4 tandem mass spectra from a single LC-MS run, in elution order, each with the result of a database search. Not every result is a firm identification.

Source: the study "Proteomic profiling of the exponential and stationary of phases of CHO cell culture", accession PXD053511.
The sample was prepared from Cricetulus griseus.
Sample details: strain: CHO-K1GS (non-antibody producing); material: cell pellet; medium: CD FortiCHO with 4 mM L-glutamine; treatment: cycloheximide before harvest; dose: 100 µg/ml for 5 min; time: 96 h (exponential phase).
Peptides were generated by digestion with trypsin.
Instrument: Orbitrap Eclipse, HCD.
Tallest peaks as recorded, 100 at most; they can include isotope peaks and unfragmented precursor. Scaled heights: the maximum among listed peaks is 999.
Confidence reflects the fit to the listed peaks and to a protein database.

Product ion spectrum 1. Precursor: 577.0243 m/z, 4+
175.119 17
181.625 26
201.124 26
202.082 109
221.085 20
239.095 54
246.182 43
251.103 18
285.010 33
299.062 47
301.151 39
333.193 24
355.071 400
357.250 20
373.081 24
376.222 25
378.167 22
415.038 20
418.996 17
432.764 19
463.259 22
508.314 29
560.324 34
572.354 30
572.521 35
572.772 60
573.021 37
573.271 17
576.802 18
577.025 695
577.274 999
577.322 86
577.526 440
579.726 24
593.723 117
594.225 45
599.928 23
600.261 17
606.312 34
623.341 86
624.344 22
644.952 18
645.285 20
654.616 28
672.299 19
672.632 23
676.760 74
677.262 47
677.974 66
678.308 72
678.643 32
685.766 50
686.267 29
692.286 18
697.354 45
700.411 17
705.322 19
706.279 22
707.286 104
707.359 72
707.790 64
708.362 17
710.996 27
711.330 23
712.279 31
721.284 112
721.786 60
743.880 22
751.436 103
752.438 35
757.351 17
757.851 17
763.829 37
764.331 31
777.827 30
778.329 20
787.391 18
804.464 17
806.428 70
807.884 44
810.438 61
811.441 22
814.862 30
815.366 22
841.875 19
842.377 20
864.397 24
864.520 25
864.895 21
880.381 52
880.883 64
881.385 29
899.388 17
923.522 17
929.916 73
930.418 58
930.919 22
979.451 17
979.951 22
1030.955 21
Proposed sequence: SNVMDVQGSTEPSAIKDYVVK with a calcium ion in place of two protons (+37.947 Da); the site is not settled - about even
Peak identities:
202.082: b2
246.182: y2
301.151: b3
376.222: y6++
378.167: internal DYV
432.764: y7++
508.314: y4
560.324: y10++
572.521: precursor-H2O++++
572.772: precursor-NH3++++
573.021: precursor-NH3++++ 13C
573.271: precursor-NH3++++ 13C2
577.025: precursor++++
577.274: precursor++++ 13C
577.526: precursor++++ 13C2
606.312: y5-NH3
623.341: y5
624.344: y5 13C
751.436: y6
752.438: y6 13C
841.875: b16++
842.377: b16++ 13C
864.520: y7
899.388: b17++

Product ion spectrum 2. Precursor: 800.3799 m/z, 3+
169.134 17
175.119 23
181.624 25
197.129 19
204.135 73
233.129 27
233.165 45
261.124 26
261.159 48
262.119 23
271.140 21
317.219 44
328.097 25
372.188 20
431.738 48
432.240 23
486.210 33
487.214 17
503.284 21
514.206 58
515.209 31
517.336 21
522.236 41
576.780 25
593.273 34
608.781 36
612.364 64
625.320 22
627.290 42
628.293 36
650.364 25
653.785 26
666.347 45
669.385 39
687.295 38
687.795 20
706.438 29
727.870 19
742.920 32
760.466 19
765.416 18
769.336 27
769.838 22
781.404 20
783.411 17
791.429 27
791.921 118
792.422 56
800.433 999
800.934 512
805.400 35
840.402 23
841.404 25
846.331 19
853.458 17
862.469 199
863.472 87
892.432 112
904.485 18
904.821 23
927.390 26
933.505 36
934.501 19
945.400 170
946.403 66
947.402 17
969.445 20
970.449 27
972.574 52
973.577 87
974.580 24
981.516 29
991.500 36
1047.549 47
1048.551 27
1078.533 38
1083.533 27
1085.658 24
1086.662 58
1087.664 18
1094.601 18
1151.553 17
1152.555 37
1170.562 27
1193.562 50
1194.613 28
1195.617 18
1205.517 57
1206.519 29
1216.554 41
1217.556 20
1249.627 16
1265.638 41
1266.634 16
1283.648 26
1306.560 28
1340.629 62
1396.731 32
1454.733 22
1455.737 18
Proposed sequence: C(+39.99)TTEENKVPYFNAPVYLENK - more likely than not
Peak identities:
261.159: y2
328.097: b3-H2O
372.188: y3-H2O
431.738: y7++
432.240: y7++ 13C
503.284: y4
522.236: internal PYFN
593.273: internal PYFNA
666.347: y5
727.870: y12++
765.416: y6
769.336: b13++
769.838: b13++ 13C
846.331: b7
862.469: y7
863.472: y7 13C
927.390: b8-H2O
933.505: y8
934.501: y8 13C
945.400: b8
946.403: b8 13C
947.402: b8 13C2
1047.549: y9
1048.551: y9 13C
1194.613: y10
1195.617: y10 13C
1205.517: b10
1206.519: b10 13C
1454.733: y12
1455.737: y12 13C

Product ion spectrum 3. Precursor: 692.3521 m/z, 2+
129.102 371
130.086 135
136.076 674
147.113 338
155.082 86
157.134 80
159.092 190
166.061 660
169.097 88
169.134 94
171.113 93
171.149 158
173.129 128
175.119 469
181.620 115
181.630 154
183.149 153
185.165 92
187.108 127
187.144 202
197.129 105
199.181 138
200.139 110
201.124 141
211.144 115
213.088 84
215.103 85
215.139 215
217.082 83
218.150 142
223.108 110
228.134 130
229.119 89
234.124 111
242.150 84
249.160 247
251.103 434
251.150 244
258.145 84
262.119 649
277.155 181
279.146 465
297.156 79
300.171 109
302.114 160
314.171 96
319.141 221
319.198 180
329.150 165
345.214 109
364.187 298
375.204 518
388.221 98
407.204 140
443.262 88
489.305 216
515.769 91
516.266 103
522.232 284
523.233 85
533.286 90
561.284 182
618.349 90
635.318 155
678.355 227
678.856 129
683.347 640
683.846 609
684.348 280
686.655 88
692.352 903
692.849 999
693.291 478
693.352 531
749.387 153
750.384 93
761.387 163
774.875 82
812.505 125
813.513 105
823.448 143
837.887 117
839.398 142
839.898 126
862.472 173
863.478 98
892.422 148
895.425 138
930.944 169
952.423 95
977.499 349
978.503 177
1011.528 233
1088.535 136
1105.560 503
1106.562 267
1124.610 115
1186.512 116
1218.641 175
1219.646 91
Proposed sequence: (+27.99)-HLQDLMEGLTAK - highly likely
Peak identities:
129.102: y1-H2O
130.086: y1-NH3
147.113: y1
166.061: b1
200.139: y2-H2O
201.124: y2-NH3
218.150: y2
251.150: a2
279.146: b2
319.198: y3
407.204: b3
489.305: y5
522.232: b4
523.233: b4 13C
618.349: y6
635.318: b5
683.347: precursor-H2O++
683.846: precursor-H2O++ 13C
684.348: precursor-H2O++ 13C2
692.352: precursor++
692.849: precursor++ 13C
693.352: precursor++ 13C2
749.387: y7
750.384: y7 13C
862.472: y8
863.478: y8 13C
952.423: b8
977.499: y9
978.503: y9 13C
1088.535: y10-NH3
1105.560: y10
1106.562: y10 13C
1218.641: y11
1219.646: y11 13C

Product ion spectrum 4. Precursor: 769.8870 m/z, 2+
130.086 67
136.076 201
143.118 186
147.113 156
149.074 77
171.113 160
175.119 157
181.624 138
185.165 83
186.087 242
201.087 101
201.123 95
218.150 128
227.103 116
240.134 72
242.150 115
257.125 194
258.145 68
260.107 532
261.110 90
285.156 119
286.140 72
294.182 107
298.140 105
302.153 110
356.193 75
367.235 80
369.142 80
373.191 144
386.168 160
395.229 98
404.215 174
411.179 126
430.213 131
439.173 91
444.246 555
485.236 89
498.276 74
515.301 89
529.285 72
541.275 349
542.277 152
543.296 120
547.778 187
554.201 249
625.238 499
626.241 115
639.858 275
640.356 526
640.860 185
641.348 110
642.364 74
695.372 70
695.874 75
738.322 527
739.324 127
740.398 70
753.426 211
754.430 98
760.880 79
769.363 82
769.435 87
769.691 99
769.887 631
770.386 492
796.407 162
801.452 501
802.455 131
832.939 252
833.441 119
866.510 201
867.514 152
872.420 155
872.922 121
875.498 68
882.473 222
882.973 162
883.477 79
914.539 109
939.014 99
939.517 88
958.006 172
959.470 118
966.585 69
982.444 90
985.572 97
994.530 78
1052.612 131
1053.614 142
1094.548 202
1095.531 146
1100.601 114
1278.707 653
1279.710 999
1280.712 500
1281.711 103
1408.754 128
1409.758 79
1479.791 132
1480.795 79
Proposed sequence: FN(-17.03)GHDALPFLPAEK - more likely than not
Peak identities:
130.086: y1-NH3
147.113: y1
258.145: y2-H2O
298.140: internal PAE
411.179: a4
439.173: b4
444.246: y4
554.201: b5
625.238: b6
626.241: b6 13C
738.322: b7
739.324: b7 13C
760.880: precursor-H2O++
769.887: precursor++
770.386: precursor++ 13C
801.452: y7
802.455: y7 13C
914.539: y8
982.444: b9
985.572: y9
1095.531: b10
1100.601: y10